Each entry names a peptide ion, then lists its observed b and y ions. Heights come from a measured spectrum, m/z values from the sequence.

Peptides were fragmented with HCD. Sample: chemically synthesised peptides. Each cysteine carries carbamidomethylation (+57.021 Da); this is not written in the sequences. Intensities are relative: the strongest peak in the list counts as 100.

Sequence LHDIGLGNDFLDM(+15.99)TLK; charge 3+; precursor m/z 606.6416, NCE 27
```text
	736.39(100) (y6)
	623.31(85) (y5)
	935.46(43) (b9)
	649.37(39) (b6)
	883.46(29) (y7)
	468.23(27) (b9++)
	536.28(23) (b5)
	706.39(21) (b7)
	1082.53(13) (b10)
	998.49(13) (y8)
	508.28(12) (y4)
	479.26(12) (b4)
	368.70(11) (y6++)
	442.23(10) (y7++)
	147.11(10) (y1)
	366.18(10) (b3)
	820.43(9) (b8)
	251.15(8) (b2)
	361.24(5) (y3)
	260.20(4) (y2)
	410.72(3) (b8++)
	541.77(3) (b10++)
	556.77(2) (y9++)
	1169.55(2) (y10)
	499.75(2) (y8++)
	1112.53(2) (y9)
	353.70(1) (b7++)
	655.82(1) (b12++)
	1195.61(1) (b11)
	325.19(1) (b6++)
	312.16(1) (y5++)
	585.28(1) (y10++)
	670.33(1) (y12++)
	641.82(1) (y11++)
	729.34(1) (b13++)
	852.92(1) (y15++)
	726.87(1) (y13++)
```

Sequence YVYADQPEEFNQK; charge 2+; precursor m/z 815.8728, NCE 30
```text
	263.14(100) (b2)
	891.42(79) (y7)
	536.28(30) (y4)
	389.21(26) (y3)
	1134.51(19) (y9)
	1205.54(19) (y10)
	147.11(18) (y1)
	497.24(18) (b4)
	665.33(12) (y5)
	275.17(10) (y2)
	1019.48(8) (y8)
```

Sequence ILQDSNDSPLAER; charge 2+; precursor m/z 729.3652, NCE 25
```text
	616.28(100) (y11++)
	1103.50(60) (y10)
	585.34(43) (y5)
	672.82(33) (y12++)
	672.37(33) (y6)
	1231.55(33) (y11)
	227.18(31) (b2)
	988.47(30) (y9)
	355.23(26) (b3)
	901.44(22) (y8)
	787.39(21) (y7)
	375.20(19) (y3)
	304.16(17) (y2)
	470.26(13) (b4)
	175.12(10) (y1)
	786.36(8) (b7)
	873.39(6) (b8)
	557.29(5) (b5)
	1083.53(4) (b10)
	671.34(4) (b6)
	488.28(3) (y4)
	1154.57(2) (b11)
	1344.64(2) (y12)
	970.45(2) (b9)
	1283.61(2) (b12)
	494.74(1) (y9++)
	451.22(1) (y8++)
```

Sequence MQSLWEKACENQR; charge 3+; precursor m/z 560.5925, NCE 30
```text
	710.84(100) (y11++)
	610.78(45) (y9++)
	777.33(32) (y6)
	260.11(29) (b2)
	706.29(20) (y5)
	667.32(19) (y10++)
	774.86(18) (y12++)
	453.22(17) (y7++)
	905.43(17) (y7)
	1034.47(13) (y8)
	517.74(11) (y8++)
	546.26(7) (y4)
	347.14(7) (b3)
	417.22(7) (y3)
	175.12(6) (y1)
	1220.55(5) (y9)
	303.18(2) (y2)
	353.65(1) (y5++)
	389.17(1) (y6++)
```

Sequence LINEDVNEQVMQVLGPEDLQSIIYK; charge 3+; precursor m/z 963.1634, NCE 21
```text
	1262.66(100) (y11)
	1205.64(60) (y10)
	603.32(55) (y10++)
	1375.75(35) (y12)
	631.83(32) (y11++)
	688.38(21) (y12++)
	1154.57(19) (b10)
	684.36(15) (b6)
	423.26(15) (y3)
	1413.67(14) (b12)
	310.18(13) (y2)
	1512.74(12) (b13)
	1285.61(11) (b11)
	1055.50(10) (b9)
	1625.82(10) (b14)
	1682.84(8) (b15)
	341.22(8) (b3)
	927.44(6) (b8)
	798.40(6) (b7)
	623.38(6) (y5)
	1474.82(5) (y13)
	867.46(5) (y15++)
	737.91(5) (y13++)
	979.55(5) (y8)
	751.43(5) (y6)
	227.18(4) (b2)
	147.11(4) (y1)
```

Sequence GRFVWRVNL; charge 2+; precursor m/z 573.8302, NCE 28
```text
	933.53(100) (y7)
	687.39(63) (y5)
	786.46(51) (y6)
	401.73(40) (b6++)
	460.27(39) (b4)
	214.13(38) (b2)
	508.28(38) (b8++)
	246.14(25) (y2)
	646.35(19) (b5)
	451.26(14) (b7++)
	132.10(12) (y1)
	501.31(10) (y4)
	361.20(9) (b3)
	345.21(5) (y3)
```

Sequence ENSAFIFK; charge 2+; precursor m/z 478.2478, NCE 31
```text
	294.18(100) (y2)
	554.33(72) (y4)
	712.40(51) (y6)
	147.11(47) (y1)
	407.27(46) (y3)
	625.37(27) (y5)
	826.45(9) (y7)
	244.09(7) (b2)
	331.12(3) (b3)
```

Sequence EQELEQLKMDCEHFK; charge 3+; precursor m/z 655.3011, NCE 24
```text
	853.90(100) (y13++)
	732.83(83) (y11++)
	789.38(65) (y12++)
	668.31(34) (y10++)
	547.74(21) (y8++)
	604.28(19) (y9++)
	258.11(13) (b2)
	966.38(11) (y7)
	835.34(9) (y6)
	720.31(8) (y5)
	294.18(6) (y2)
	909.40(6) (b14++)
	147.11(4) (y1)
	360.66(4) (y5++)
	1094.48(4) (y8)
	483.69(4) (y7++)
	431.24(2) (y3)
	387.15(1) (b3)
	418.17(1) (y6++)
```

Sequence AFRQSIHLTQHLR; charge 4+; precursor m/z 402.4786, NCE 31
```text
	175.12(100) (y1)
	288.20(60) (y2)
	654.37(55) (y5)
	590.30(53) (b5)
	452.76(44) (y7++)
	425.26(36) (y3)
	420.73(32) (b7++)
	703.39(31) (b6)
	302.18(28) (y7+++)
	477.27(28) (b8++)
	767.45(27) (y6)
	553.32(26) (y4)
	384.23(21) (y6++)
	375.21(20) (b3)
	213.13(19) (y3++)
	327.69(15) (y5++)
	512.62(14) (y12+++)
	503.27(13) (b4)
	478.27(9) (b12+++)
	219.11(7) (b2)
	463.60(7) (y11+++)
	527.79(7) (b9++)
	840.45(7) (b7)
	277.16(4) (y4++)
```

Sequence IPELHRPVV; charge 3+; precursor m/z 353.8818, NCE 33
```text
	720.45(100) (y6)
	849.49(96) (y7)
	607.37(82) (y5)
	470.31(35) (y4)
	304.19(23) (y5++)
	473.78(15) (y8++)
	360.73(11) (y6++)
	314.21(11) (y3)
	118.09(8) (y1)
	340.19(8) (b3)
	590.33(4) (b5)
```

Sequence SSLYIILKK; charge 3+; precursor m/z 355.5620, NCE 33
```text
	275.21(100) (y2)
	501.38(79) (y4)
	388.29(75) (y3)
	614.46(56) (y5)
	147.11(45) (y1)
	777.52(34) (y6)
	175.07(30) (b2)
	288.16(15) (b3)
	451.22(6) (b4)
```

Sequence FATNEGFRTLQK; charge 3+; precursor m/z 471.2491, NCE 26
```text
	597.32(100) (y10++)
	632.84(57) (y11++)
	633.32(52) (b11++)
	219.11(16) (b2)
	147.11(15) (y1)
	546.79(10) (y9++)
	849.49(5) (y7)
	489.77(2) (y8++)
	978.54(1) (y8)
	425.25(1) (y7++)
```